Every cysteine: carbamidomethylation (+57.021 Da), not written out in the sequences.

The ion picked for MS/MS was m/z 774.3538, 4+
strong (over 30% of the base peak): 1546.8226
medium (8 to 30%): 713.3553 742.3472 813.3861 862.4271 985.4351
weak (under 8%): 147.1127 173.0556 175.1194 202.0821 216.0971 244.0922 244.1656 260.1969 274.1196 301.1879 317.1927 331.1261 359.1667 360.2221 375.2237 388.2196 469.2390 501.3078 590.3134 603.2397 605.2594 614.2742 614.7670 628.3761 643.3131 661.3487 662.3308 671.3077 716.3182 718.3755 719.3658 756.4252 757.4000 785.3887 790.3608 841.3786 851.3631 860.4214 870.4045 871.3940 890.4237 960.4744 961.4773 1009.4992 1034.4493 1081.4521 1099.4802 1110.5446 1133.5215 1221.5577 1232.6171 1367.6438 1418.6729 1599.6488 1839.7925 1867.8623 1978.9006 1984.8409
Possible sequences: {"DSRPSQAAGDNQGDEAKEQTFSGGASQDIK": "99%"}
Monoisotopic mass: 3093.3871 Da; Intensity explained: 44%; Bond coverage: 19 of 29; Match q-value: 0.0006; Organism: Cricetulus griseus; Neutral mass: 3093.386 Da; Order taken from the database: D1-R3, P4-Q6, G13-A16, E18-Q19, S22-G23, S26-Q27
Peak identities: {"147.1127": "y1", "260.1969": "y2", "375.2237": "y3", "590.3134": "y5", "661.3487": "y6", "718.3755": "y7", "862.4271": "y9", "1009.4992": "y10", "1110.5446": "y11", "1367.6438": "y13", "1867.8623": "y18", "359.1667": "b3", "671.3077": "b6", "742.3472": "b7", "813.3861": "b8", "870.4045": "b9", "985.4351": "b10", "1099.4802": "b11", "614.2742": "b12++", "1599.6488": "b16", "1984.8409": "b19", "1978.9006": "y19-NH3", "1081.4521": "b11-H2O", "605.2594": "b12-H2O++", "1839.7925": "b18-NH3", "1034.4493": "b20-H2O++", "643.3131": "a6", "785.3887": "a8", "173.0556": "int GD", "202.0821": "int SGG", "216.0971": "int SQ", "244.0922": "int QD", "331.1261": "int SQD"}

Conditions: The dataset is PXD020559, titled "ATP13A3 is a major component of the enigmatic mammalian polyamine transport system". The sample under study is from Cricetulus griseus. Sample conditions: strain: CHO cells; material: cells; extract: membrane fraction. Digested with trypsin. The instrument was Q Exactive HF. The software merged each recognised isotope cluster into one peak at charge 1.